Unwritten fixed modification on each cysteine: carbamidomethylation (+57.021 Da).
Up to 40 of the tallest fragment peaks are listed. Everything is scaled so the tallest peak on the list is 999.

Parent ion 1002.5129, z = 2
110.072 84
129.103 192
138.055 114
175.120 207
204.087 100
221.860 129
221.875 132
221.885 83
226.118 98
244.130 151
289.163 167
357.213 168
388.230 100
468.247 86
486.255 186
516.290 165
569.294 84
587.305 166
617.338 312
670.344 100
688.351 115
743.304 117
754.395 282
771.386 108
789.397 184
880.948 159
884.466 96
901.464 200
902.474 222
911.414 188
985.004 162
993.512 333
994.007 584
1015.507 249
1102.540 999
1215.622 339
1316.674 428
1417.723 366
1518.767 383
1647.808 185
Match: KDIETTTISNFHTQVNR
Certainty: high
Other contenders: none
Molecular formula: C85H138N26O30 | Calculated monoisotopic mass: 2003.0072 Da | Precursor error: +2.0 ppm | Matched intensity: 86% | Protein: Lysine-specific demethylase 9 (RSBN1, Q5VWQ0) | Taxon: Homo sapiens | Residues the ladder does not order: K1-D2
Fragment assignments:
| m/z | ion |
|---|---|
| 110.072 | Imm-H |
| 175.120 | y(1) |
| 226.118 | b(2)-H2O |
| 244.130 | b(2) |
| 289.163 | y(2) |
| 357.213 | b(3) |
| 388.230 | y(3) |
| 468.247 | b(4)-H2O |
| 486.255 | b(4) |
| 516.290 | y(4) |
| 569.294 | b(5)-H2O |
| 587.305 | b(5) |
| 617.338 | y(5) |
| 670.344 | b(6)-H2O |
| 688.351 | b(6) |
| 754.395 | y(6) |
| 771.386 | b(7)-H2O |
| 789.397 | b(7) |
| 880.948 | y(15)++ |
| 884.466 | b(8)-H2O |
| 901.464 | y(7) |
| 902.474 | b(8) |
| 993.512 | p-H2O++ |
| 994.007 | p-NH3++ |
| 1015.507 | y(8) |
| 1102.540 | y(9) |
| 1215.622 | y(10) |
| 1316.674 | y(11) |
| 1417.723 | y(12) |
| 1518.767 | y(13) |
| 1647.808 | y(14) |

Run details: Species: Homo sapiens. Proteolysis was carried out with trypsin. Fragmentation | HCD.